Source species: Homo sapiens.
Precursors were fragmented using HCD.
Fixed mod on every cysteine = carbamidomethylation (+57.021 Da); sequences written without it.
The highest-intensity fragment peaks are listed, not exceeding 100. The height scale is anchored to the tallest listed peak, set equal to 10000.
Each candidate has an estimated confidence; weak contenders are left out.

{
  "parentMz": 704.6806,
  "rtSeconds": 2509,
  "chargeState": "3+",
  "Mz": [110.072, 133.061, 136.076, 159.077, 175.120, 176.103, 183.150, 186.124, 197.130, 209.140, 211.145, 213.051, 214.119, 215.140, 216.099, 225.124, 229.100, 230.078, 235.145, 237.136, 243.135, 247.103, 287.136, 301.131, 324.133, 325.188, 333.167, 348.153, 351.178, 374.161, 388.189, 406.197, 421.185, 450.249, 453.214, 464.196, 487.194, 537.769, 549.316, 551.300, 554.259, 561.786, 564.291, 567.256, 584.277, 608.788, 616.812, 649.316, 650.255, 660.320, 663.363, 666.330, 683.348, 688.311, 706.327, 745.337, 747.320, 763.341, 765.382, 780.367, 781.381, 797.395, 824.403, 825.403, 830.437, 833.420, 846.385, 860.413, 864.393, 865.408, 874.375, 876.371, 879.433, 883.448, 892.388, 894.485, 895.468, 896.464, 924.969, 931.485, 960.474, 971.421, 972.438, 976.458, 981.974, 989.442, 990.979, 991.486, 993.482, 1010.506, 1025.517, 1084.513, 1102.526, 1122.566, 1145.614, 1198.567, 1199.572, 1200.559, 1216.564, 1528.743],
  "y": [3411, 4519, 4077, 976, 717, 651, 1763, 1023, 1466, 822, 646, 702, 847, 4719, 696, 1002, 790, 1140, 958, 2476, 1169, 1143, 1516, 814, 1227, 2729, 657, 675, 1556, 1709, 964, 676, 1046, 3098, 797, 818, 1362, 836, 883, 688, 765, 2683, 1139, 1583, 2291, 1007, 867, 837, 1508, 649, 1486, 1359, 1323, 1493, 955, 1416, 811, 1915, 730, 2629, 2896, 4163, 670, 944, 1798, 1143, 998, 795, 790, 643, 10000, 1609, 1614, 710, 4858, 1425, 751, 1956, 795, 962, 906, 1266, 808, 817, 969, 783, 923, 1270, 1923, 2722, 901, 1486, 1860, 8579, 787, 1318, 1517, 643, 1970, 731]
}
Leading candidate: ELYYHGEPLNVNVHVTNN, probability 99%
Protein: Beta-arrestin-2 (ARRB2, P32121)
Residues: 207-224
Protein's organism: Homo sapiens
Neutral mass: 2111.020 Da
Annotation:
  110.07 imm H
  133.06 y(1)
  136.08 imm Y
  183.15 PL-CO internal
  186.12 NV-CO internal
  209.14 VH-CO internal
  211.15 PL internal
  214.12 NV internal
  215.14 a(2)
  216.10 TN internal
  225.12 b(2)-H2O
  230.08 y(2)-NH3
  237.14 VH internal
  243.14 b(2)
  247.10 y(2)
  301.13 YH internal
  324.13 HGE internal
  325.19 PLN internal
  348.15 y(3)
  351.18 NVH internal
  388.19 b(3)-H2O
  406.20 b(3)
  421.19 HGEP internal
  450.25 VNVH internal
  464.20 YYH internal
  487.19 YHGE internal
  567.26 y(5)-NH3
  584.28 y(5)
  608.79 b(10)(2+)
  649.32 b(11)-H2O(2+)
  666.33 y(6)-NH3
  683.35 y(6)
  688.31 b(5)-H2O
  706.33 b(5)
  745.34 b(6)-H2O
  763.34 b(6)
  780.37 y(7)-NH3
  797.40 y(7)
  824.40 b(14)-H2O(2+)
  833.42 b(14)(2+)
  864.39 a(7)
  874.38 b(7)-H2O
  879.43 y(8)-NH3
  892.39 b(7)
  896.46 y(8)
  971.42 b(8)-H2O
  981.97 b(17)-NH3(2+)
  989.44 b(8)
  993.48 y(9)-NH3
  1010.51 y(9)
  1084.51 b(9)-H2O
  1102.53 b(9)
  1198.57 b(10)-H2O
  1199.57 b(10)-H2O iso1
  1216.56 b(10)
  1528.74 b(13)